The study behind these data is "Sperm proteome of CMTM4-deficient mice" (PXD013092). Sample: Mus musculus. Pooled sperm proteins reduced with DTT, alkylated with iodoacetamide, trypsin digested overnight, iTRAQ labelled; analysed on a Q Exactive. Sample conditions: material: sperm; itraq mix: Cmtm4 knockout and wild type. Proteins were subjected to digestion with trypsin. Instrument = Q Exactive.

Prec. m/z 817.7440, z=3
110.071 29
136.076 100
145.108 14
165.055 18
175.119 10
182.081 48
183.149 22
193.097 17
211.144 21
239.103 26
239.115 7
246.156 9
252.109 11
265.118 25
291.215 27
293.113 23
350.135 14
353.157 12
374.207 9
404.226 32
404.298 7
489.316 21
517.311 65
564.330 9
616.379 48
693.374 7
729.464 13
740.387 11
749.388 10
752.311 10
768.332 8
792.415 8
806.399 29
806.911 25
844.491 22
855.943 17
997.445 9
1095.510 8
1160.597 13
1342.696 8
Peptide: [iTRAQ4plex]-TTGIVLDSGDGVTHNVPIYEGY
Estimated confidence: 99%
Molecular formula: C106[13C]3H167N26[15N]O37 | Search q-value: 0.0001 | Specificity: one end was not made by the enzyme | Order taken from the database: T2-G3, S8-G11, V12-H14, N15-V16, P17-E20
Assignments:
110.071 29 imm. H
136.076 100 imm. Y
145.108 14 intact tag
165.055 18 ?
175.119 10 ?
182.081 48 y1
183.149 22 int. PI-CO
193.097 17 ?
211.144 21 int. PI
239.103 26 y2
239.115 7 int. TH
246.156 9 b1
252.109 11 int. HN
265.118 25 int. YE-CO
291.215 27 ?
293.113 23 int. YE
350.135 14 y3-H2O
353.157 12 int. THN
374.207 9 int. PIY
404.226 32 b3
404.298 7 ?
489.316 21 a4
517.311 65 b4
564.330 9 ?
616.379 48 b5
693.374 7 ?
729.464 13 b6
740.387 11 b14-H2O++
749.388 10 b14++
752.311 10 ?
768.332 8 ?
792.415 8 ?
806.399 29 ?
806.911 25 ?
844.491 22 b7
855.943 17 b16++
997.445 9 ?
1095.510 8 ?
1160.597 13 b11
1342.696 8 b13-H2O